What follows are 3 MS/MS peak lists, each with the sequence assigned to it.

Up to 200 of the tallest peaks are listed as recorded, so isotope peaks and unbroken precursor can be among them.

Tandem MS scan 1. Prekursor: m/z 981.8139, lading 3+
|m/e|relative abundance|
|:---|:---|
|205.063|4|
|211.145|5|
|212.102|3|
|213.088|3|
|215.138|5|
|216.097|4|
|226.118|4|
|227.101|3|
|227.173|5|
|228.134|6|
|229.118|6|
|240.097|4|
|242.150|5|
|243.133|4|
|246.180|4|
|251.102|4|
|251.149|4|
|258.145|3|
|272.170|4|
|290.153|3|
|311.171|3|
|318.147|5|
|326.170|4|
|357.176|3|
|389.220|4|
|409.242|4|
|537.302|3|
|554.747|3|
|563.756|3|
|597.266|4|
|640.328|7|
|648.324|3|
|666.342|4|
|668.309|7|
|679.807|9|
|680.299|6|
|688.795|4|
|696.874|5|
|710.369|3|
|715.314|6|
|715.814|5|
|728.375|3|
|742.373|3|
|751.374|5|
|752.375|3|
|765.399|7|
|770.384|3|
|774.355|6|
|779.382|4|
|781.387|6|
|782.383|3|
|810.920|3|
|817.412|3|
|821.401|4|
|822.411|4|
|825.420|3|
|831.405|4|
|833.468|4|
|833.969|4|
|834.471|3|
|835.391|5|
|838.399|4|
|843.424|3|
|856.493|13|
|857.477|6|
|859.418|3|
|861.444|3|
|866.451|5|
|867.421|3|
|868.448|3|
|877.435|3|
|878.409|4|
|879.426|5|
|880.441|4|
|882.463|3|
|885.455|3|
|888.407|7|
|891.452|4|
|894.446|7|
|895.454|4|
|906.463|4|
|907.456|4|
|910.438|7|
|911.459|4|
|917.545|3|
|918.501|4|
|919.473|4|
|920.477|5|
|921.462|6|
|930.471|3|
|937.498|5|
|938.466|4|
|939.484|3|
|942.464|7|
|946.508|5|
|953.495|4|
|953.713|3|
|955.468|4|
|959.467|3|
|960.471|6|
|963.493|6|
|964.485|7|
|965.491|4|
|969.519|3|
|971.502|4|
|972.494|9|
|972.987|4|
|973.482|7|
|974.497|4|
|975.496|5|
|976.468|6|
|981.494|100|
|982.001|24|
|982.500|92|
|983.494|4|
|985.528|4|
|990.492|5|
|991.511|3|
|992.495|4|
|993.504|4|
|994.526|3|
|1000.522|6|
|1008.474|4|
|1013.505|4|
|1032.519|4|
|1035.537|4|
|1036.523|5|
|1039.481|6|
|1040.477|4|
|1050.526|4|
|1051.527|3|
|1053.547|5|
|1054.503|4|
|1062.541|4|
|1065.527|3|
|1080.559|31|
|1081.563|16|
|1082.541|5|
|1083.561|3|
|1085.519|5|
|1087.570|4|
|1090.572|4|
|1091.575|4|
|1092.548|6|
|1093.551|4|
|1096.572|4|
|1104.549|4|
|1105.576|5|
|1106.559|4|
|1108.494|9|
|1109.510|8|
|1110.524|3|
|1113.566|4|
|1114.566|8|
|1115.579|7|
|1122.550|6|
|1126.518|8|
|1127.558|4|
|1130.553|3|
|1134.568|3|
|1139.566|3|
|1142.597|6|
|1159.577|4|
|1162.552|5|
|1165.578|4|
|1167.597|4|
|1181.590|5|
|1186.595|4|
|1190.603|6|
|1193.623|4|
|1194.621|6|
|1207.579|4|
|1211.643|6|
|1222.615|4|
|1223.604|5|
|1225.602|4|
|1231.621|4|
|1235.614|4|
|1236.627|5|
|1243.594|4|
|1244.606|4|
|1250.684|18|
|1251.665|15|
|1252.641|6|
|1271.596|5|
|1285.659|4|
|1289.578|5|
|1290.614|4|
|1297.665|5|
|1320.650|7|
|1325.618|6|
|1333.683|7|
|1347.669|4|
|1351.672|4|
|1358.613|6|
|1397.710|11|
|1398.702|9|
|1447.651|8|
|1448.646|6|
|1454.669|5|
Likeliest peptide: MPDGPVALEESYSAVM(ox)GIVSEVEQYVK
Est. probability: 0.99
Competing matches: none found
Modifications: oxidation on M16; Observed mass: 2942.420 Da
Annotated peaks:
| m/z | ion |
|---|---|
| 246.180 | y2 |
| 258.145 | SAV internal |
| 318.147 | AVM(ox) internal |
| 357.176 | VEQ internal |
| 409.242 | y3 |
| 537.302 | y4 |
| 597.266 | b6 |
| 648.324 | y5-H2O |
| 666.342 | y5 |
| 668.309 | b7 |
| 765.399 | y6 |
| 781.387 | b8 |
| 877.435 | y7-NH3 |
| 894.446 | y7 |
| 895.454 | y7 isotope |
| 910.438 | b9 |
| 960.471 | prec-CH4SO^3 |
| 963.493 | y8-H2O |
| 1008.474 | y18-H2O^2 |
| 1039.481 | b10 |
| 1040.477 | b10 isotope |
| 1062.541 | y9-H2O |
| 1080.559 | y9 |
| 1081.563 | y9 isotope |
| 1108.494 | b11-H2O |
| 1126.518 | b11 |
| 1165.578 | y21-NH3^2 |
| 1193.623 | y10 |
| 1194.621 | y10 isotope |
| 1223.604 | y22^2 |
| 1250.684 | y11 |
| 1289.578 | b12 |
| 1358.613 | b13-H2O |
| 1397.710 | y12 |
| 1398.702 | y12 isotope |
| 1447.651 | b14 |
| 1448.646 | b14 isotope |

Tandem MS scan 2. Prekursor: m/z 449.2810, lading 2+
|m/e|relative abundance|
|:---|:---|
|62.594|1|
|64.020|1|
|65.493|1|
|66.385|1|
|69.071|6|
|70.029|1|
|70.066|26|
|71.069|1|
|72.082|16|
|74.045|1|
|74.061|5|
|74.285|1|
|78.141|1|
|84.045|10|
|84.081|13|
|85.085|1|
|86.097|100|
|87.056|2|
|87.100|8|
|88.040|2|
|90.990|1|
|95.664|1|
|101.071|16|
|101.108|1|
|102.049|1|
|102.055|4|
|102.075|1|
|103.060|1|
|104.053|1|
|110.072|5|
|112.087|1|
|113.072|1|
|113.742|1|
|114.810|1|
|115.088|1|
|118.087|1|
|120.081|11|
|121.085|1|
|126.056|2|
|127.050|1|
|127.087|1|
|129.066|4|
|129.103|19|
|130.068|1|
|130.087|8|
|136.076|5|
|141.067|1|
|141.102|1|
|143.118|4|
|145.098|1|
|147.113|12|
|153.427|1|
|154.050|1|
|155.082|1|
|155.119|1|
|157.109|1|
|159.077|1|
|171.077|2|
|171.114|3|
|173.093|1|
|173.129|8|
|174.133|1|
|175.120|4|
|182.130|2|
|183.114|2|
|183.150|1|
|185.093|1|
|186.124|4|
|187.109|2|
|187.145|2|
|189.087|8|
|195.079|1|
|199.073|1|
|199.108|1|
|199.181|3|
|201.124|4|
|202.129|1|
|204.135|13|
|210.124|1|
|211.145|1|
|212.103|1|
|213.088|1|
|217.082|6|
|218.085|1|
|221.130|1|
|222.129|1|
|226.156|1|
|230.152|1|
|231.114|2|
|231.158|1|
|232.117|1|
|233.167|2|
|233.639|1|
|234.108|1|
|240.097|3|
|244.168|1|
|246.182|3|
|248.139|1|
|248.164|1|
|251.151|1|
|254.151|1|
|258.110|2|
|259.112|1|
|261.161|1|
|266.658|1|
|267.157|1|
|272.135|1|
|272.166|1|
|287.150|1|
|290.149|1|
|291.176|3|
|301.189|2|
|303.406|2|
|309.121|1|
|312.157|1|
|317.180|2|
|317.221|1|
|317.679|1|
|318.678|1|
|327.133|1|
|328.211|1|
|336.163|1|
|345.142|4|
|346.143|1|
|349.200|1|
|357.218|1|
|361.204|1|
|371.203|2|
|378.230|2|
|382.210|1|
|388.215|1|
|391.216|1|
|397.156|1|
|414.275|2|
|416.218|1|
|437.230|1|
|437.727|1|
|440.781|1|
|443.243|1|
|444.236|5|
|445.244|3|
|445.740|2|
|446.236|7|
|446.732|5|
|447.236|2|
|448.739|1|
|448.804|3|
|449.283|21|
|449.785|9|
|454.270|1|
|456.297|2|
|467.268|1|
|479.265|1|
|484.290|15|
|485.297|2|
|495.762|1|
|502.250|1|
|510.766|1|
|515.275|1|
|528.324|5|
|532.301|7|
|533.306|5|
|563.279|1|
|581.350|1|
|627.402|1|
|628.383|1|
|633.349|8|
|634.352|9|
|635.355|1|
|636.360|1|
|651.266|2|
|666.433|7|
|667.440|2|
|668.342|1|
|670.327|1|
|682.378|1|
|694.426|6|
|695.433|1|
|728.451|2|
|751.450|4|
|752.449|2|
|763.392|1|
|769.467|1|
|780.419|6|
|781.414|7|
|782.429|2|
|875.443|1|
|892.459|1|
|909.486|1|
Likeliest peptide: RDVLPLGK
Est. probability: 0.99
Competing matches: none found
Modifications: none; Observed mass: 896.547 Da
Annotated peaks:
| m/z | ion |
|---|---|
| 70.066 | imm(P) |
| 71.069 | imm(P) isotope |
| 72.082 | imm(V) |
| 84.081 | imm(K-NH3) |
| 85.085 | imm(K-NH3) isotope |
| 86.097 | imm(L/I) |
| 87.100 | imm(L/I) isotope |
| 88.040 | imm(D) |
| 101.108 | imm(K) |
| 112.087 | imm(R-NH3) |
| 129.103 | y1-H2O |
| 130.087 | y1-NH3 |
| 143.118 | LG-CO internal |
| 147.113 | y1 |
| 171.114 | LG internal |
| 183.150 | LP-CO internal |
| 186.124 | y2-H2O |
| 187.109 | y2-NH3 |
| 204.135 | y2 |
| 211.145 | LP internal |
| 233.639 | b4-H2O^2 |
| 272.135 | b2 |
| 291.176 | b5^2 |
| 317.221 | y3 |
| 371.203 | b3 |
| 414.275 | y4 |
| 449.283 | prec^2 |
| 449.785 | prec^2 isotope |
| 456.297 | a4 |
| 467.268 | b4-NH3 |
| 484.290 | b4 |
| 485.297 | b4 isotope |
| 581.350 | b5 |
| 666.433 | a6 |
| 667.440 | a6 isotope |
| 694.426 | b6 |
| 695.433 | b6 isotope |
| 751.450 | b7 |
| 752.449 | b7 isotope |

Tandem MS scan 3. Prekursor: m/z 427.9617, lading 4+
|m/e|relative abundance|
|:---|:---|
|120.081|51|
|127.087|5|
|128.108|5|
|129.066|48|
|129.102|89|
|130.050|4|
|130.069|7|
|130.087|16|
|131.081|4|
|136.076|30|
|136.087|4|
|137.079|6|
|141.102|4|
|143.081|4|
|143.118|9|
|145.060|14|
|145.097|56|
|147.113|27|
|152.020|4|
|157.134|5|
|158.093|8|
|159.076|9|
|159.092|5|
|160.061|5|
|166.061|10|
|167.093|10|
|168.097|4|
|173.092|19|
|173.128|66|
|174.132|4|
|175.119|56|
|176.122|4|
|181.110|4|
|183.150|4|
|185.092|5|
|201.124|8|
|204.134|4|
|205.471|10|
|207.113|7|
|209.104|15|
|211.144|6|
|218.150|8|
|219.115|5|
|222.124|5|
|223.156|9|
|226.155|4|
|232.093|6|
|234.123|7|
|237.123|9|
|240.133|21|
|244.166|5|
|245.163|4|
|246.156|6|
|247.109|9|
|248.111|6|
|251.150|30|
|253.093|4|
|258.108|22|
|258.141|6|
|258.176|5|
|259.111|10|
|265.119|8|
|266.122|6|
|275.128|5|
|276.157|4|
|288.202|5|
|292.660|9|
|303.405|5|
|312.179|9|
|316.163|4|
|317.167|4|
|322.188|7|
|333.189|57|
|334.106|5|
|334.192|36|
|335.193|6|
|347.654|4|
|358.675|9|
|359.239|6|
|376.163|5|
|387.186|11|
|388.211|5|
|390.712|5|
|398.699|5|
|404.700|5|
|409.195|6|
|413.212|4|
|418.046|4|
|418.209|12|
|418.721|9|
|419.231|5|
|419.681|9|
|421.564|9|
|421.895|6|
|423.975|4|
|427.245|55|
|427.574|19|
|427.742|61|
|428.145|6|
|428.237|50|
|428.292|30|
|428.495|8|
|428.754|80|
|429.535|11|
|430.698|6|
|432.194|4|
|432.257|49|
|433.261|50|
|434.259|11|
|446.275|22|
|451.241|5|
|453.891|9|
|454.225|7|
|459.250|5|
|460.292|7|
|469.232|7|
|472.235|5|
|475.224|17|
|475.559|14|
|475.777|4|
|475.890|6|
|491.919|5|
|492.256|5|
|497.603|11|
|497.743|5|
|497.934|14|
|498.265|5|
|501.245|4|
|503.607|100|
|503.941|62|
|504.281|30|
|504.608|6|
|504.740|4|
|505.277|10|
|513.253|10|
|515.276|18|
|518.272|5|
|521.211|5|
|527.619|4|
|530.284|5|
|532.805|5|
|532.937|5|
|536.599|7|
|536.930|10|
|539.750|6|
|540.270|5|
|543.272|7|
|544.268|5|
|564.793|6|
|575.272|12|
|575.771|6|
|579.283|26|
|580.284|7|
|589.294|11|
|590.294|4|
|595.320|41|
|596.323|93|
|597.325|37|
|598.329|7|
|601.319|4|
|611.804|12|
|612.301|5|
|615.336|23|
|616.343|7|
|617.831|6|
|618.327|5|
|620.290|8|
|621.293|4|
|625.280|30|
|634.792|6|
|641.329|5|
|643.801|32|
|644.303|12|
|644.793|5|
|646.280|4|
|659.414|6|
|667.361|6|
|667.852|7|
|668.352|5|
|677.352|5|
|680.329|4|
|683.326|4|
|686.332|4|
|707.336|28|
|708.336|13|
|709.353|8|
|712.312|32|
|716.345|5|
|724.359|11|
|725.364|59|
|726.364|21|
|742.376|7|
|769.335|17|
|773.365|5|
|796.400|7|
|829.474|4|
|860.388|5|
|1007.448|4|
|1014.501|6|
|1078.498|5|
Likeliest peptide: TALHHAAFSGHGEM(ox)VK
Est. probability: 0.99
Competing matches: none found
Modifications: oxidation on M14; Observed mass: 1707.818 Da
Annotated peaks:
| m/z | ion |
|---|---|
| 120.081 | imm(F) |
| 129.102 | y1-H2O |
| 130.087 | y1-NH3 |
| 145.097 | a2 |
| 147.113 | y1 |
| 173.092 | b2 |
| 358.675 | y6^2 |
| 387.186 | y7^2 |
| 398.699 | y8-CH4SO^2 |
| 430.698 | y8^2 |
| 475.224 | y13^3 |
| 475.559 | y13^3 isotope |
| 475.890 | y13^3 2nd isotope |
| 536.599 | y15^3 |
| 536.930 | y15^3 isotope |
| 539.750 | y10^2 |
| 543.272 | y11-CH4SO^2 |
| 575.272 | y11^2 |
| 575.771 | y11^2 isotope |
| 579.283 | y5 |
| 580.284 | y5 isotope |
| 611.804 | y12-CH4SO^2 |
| 612.301 | y12-CH4SO^2 isotope |
| 634.792 | y12-H2O^2 |
| 643.801 | y12^2 |
| 644.303 | y12^2 isotope |
| 716.345 | y6 |
| 773.365 | y7 |
| 796.400 | y8-CH4SO |
| 860.388 | y8 |
| 1014.501 | y10-CH4SO |
| 1078.498 | y10 |

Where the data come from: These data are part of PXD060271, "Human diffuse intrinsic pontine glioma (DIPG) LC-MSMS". The sample material stems from Homo sapiens. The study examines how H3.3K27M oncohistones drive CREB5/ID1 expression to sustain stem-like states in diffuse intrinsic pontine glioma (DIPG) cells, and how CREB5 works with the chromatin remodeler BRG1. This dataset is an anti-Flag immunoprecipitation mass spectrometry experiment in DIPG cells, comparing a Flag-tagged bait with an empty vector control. Whole cell lysates pulled down with anti-Flag affinity gel; eluates run on SDS-PAGE, Coomassie-stained, all bands excised and in-gel digested; LC-MS/MS on Q Exactive HF; proteins searched against human UniProt at 1% FDR. Sample conditions: material: cells; extract: anti-Flag immunoprecipitation. Protease: trypsin. Peptides were fragmented with HCD and the spectra were recorded on Q Exactive HF.